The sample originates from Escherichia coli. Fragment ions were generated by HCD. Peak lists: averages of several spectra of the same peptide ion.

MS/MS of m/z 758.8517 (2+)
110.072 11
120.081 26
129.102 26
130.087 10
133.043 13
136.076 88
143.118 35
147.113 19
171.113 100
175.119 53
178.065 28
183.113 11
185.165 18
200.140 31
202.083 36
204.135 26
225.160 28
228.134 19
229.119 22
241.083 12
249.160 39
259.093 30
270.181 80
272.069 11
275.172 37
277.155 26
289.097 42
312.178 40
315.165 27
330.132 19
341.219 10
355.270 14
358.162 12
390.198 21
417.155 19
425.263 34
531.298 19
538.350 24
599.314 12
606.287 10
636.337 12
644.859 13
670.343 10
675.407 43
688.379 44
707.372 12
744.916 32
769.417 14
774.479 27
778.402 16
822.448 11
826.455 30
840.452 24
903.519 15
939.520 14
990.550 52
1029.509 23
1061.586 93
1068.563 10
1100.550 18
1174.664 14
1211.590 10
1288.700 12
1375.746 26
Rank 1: C[Carbamidomethyl]QQAGGHAAFVDAGK
P(correct): 99%
Calculated monoisotopic mass: 1515.6889 Da | Source protein: Tryptophanase (tnaA, P0A853) | Residues: 352-366 | Taxon: Escherichia coli | Order taken from the database: C1-Q2, G5-H7, F10-V11
Identified fragments: H immonium (110.072) | F immonium (120.081) | y1-H2O (129.102) | y1-NH3 (130.087) | a1 (133.043) | y1 (147.113) | y2 (204.135) | b2-NH3 (272.069) | y3 (275.172) | b2 (289.097) | y4 (390.198) | b3 (417.155) | y13-NH3^2 (606.287) | y6 (636.337) | y7 (707.372) | y8 (778.402) | y11 (1029.509) | y12 (1100.550) | y13-NH3 (1211.590)